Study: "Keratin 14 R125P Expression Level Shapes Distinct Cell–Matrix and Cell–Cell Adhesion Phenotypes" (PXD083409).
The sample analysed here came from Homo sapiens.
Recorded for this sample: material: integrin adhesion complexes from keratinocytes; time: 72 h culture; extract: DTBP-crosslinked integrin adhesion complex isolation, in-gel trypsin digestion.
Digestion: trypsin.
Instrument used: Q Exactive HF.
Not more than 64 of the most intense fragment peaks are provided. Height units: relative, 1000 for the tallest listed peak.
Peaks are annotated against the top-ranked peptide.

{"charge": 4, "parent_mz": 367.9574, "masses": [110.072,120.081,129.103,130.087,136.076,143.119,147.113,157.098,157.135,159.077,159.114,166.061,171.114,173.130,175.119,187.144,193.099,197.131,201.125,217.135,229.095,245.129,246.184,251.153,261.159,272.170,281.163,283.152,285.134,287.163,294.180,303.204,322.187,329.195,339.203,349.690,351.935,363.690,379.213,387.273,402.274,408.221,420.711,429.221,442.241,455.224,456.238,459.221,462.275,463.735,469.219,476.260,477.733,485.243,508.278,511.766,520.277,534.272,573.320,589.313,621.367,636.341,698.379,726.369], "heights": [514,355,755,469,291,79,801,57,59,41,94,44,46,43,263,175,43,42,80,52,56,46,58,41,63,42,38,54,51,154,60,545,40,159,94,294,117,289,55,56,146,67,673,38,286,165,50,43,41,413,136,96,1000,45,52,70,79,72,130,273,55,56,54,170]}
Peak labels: {"477.733": "b8++", "147.113": "y1", "129.103": "y1-H2O", "420.711": "b7++", "303.204": "y3", "110.072": "Imm-H", "130.087": "y1-NH3", "120.081": "Imm-F", "363.690": "b6++", "442.241": "b4", "589.313": "b5", "726.369": "b6", "402.274": "y4", "469.219": "b8-NH3++", "534.272": "b9++", "246.184": "y2", "157.098": "int(VG)", "229.095": "int(NN)", "698.379": "a6", "285.134": "int(FH)"}
Best candidate: ARVDFHNNLVGVK (prob. 0.99)
Calculated mass: 1467.7946 Da
Error: +4.0 ppm
Share of listed intensity explained: 62%
Protein match: Protein Wnt-9a (WNT9A, O14904)
Position in protein: 193-205
Species: Homo sapiens
Measured neutral mass: 1467.800 Da